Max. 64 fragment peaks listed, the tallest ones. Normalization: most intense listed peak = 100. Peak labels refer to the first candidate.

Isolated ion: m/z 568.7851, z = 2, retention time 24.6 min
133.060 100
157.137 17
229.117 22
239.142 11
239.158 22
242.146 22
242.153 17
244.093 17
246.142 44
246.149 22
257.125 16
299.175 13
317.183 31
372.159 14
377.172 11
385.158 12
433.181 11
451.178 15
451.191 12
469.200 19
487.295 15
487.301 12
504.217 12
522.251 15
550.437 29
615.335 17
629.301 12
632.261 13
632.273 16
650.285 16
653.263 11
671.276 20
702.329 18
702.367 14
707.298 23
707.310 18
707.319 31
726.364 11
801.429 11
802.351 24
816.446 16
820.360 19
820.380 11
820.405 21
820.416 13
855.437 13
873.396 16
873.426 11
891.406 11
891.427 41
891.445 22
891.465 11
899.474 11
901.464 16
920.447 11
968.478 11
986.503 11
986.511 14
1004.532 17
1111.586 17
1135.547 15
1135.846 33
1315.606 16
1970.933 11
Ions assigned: y1 +N at 133.060, y2 +L at 246.142, y3 +A at 317.183, y5 +GI at 487.295, y7 +GA at 615.335, y9 +DA at 801.429, b4 at 451.178, b7 +AGA at 650.285, b8 +G at 707.298, b9 +I at 820.380, b10 +A at 891.427, b11 +L at 1004.532, y2-NH3 at 229.117, y3-H2O at 299.175, b4-H2O at 433.181, b5-H2O at 504.217, b7-H2O at 632.273, b9-H2O at 802.351, b10-H2O at 873.396, b11-H2O at 986.503, internal AGI at 242.153, internal DAG at 244.093, internal AGAG at 257.125
Likeliest peptide: STFDAGAGIALN
Reliability: 0.99
PTMs: none | Molecular formula: C49H77N13O18 | Protein: Glyceraldehyde-3-phosphate dehydrogenase (GAPDH, P04406) | Position in protein: 293-304 | Species: Homo sapiens | Measured neutral mass: 1135.556 Da | Residues whose order the peaks leave open: S1-F3, G6-A7

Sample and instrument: Taxonomy: Homo sapiens. Protease digestion: not performed. Instrument = TripleTOF 5600.